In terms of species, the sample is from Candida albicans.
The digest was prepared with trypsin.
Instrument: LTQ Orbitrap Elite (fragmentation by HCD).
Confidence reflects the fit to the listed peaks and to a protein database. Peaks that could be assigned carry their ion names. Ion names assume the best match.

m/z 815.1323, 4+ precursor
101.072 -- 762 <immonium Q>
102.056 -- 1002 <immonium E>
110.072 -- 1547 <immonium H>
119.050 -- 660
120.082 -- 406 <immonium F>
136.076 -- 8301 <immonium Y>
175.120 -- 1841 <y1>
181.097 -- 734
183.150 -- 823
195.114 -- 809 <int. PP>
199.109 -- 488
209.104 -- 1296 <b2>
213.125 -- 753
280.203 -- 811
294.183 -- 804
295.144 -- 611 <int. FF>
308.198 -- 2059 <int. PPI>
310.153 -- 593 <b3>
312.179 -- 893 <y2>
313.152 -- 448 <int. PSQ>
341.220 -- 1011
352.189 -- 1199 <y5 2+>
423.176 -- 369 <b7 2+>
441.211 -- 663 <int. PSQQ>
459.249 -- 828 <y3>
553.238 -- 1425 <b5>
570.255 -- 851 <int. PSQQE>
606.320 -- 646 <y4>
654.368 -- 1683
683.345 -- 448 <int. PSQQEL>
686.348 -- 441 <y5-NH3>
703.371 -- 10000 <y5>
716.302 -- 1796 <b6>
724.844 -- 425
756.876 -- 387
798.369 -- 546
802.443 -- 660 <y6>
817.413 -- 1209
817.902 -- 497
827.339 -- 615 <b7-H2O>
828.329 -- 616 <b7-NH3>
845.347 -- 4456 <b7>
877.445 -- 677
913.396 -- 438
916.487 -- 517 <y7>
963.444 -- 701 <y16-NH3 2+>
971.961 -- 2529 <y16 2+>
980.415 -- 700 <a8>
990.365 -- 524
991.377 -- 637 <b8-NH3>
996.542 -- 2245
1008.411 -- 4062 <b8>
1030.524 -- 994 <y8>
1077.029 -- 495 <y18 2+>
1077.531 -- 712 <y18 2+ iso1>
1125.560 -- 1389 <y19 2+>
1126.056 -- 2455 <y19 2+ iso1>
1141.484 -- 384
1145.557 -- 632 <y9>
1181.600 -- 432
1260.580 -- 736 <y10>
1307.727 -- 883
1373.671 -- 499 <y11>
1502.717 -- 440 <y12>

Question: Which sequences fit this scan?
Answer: AHTENYEYPPIPSQQELDDNNVPFFHR
Conf.: 99%
Runners-up: none found

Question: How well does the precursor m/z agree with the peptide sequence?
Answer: Theory gives m/z 815.1285; the error is then +4.6 ppm.

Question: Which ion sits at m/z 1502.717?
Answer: The m/z 1502.717 peak is y12, meaning the last 12 residues (ELDDNNVPFFHR), charge 1+.

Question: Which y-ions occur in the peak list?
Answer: y1, y2, y3, y4, y5, y6, y7, y8, y9, y10, y11, y12, y16, y18 and y19.

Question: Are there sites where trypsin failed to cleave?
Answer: Missed cleavages: none.